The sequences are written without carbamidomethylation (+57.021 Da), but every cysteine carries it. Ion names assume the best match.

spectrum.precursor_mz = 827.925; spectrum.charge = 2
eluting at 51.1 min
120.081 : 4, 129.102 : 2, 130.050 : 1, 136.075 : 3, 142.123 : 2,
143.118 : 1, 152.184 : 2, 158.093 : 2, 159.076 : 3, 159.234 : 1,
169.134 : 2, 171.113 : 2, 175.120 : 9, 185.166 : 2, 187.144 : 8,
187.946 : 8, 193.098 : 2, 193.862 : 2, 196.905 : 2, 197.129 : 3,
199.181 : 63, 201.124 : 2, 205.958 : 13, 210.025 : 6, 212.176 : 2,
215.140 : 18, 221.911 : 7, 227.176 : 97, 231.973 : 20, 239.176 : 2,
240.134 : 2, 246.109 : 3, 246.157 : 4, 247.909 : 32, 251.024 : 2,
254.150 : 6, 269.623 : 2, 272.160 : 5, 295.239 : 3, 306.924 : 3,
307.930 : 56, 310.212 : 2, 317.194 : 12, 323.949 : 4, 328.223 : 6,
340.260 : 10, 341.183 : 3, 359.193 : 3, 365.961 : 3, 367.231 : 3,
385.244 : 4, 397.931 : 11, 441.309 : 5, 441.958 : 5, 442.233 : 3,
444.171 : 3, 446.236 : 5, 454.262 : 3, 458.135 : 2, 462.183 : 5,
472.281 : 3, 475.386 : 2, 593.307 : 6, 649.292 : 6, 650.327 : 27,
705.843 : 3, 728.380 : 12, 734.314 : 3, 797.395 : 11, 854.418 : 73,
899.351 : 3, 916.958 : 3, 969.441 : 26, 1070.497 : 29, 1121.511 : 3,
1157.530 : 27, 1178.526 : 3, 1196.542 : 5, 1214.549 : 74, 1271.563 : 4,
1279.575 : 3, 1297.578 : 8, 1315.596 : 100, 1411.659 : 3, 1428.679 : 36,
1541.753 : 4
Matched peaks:
imm(F) 120.081
y1-NH3 158.093
int. TG 159.076
y1 175.120
int. IT-CO 187.144
int. IT-H2O 197.129
a2 199.181
int. IT 215.140
b2 227.176
int. TGS 246.109
y2 246.157
int. ITG-H2O 254.150
int. ITG 272.160
int. LIT-H2O 310.212
y3 317.194
int. LIT 328.223
b3 340.260
int. ITGS 359.193
int. LITG 385.244
b4 441.309
y4 446.236
y5 593.307
y13-H2O^2 649.292
y6 650.327
y14-H2O^2 705.843
y7 797.395
y8 854.418
y9 969.441
y10 1070.497
y11 1157.530
y12-H2O 1196.542
y12 1214.549
y13-H2O 1297.578
y13 1315.596
y14-NH3 1411.659
y14 1428.679
y15 1541.753
Interpretation: ILITGSTDGFGFEAAR
ID confidence: 0.99
Mods: none | Elemental formula: C74H115N19O24 | Intensity explained: 72% | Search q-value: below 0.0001 | Organism: Gibberella zeae | Order not fixed by the main ion series: none

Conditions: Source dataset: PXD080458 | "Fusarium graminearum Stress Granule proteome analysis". The sample was obtained from Fusarium graminearum. Sample details: extract: stress granule-enriched fraction. Digest: trypsin. The spectra were recorded on Q Exactive.